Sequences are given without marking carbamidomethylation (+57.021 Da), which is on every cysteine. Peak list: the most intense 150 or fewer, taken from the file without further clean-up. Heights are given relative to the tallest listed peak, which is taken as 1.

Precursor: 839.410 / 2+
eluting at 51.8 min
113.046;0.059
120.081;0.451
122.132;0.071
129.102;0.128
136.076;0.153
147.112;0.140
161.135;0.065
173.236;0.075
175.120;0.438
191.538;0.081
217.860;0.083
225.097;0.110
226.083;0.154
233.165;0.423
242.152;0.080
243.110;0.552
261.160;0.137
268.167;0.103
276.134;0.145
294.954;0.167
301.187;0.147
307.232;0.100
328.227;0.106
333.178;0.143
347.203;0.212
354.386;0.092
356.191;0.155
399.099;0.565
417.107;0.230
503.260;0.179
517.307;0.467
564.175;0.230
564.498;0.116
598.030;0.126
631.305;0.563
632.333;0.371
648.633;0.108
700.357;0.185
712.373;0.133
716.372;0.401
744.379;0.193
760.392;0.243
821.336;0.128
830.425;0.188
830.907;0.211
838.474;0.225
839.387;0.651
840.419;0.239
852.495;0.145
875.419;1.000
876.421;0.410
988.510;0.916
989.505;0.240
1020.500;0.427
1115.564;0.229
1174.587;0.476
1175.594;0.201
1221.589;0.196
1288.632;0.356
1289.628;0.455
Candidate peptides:
  LFQNWLDQDAVTAR selected as M+1 0.75
  LFQ(+0.98)NWLDQDAVTAR 0.05
  LFQN(+0.98)WLDQDAVTAR 0.05
From protein: Leucine-rich repeat-containing protein 41 (LRRC41, Q15345)
Residues: 769-782
Taxon: Homo sapiens
Precursor neutral mass: 1676.805 Da (M+1 peak)
Peak labels, taking the likeliest candidate:
| m/z | ion |
|---|---|
| 120.081 | imm(F) |
| 175.120 | y1 |
| 233.165 | a2 |
| 243.110 | int(QN) |
| 261.160 | b2 |
| 276.134 | int(FQ) |
| 347.203 | y3 |
| 503.260 | b4 |
| 517.307 | y5 |
| 632.333 | y6 |
| 760.392 | y7 |
| 875.419 | y8 |
| 876.421 | y8 M+1 |
| 988.510 | y9 |
| 989.505 | y9 M+1 |
| 1174.587 | y10 |
| 1175.594 | y10 M+1 |
| 1288.632 | y11 |
| 1289.628 | y11 M+1 |

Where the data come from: Sample species: Homo sapiens. The digest was prepared with trypsin. Ion dissociation was performed by HCD.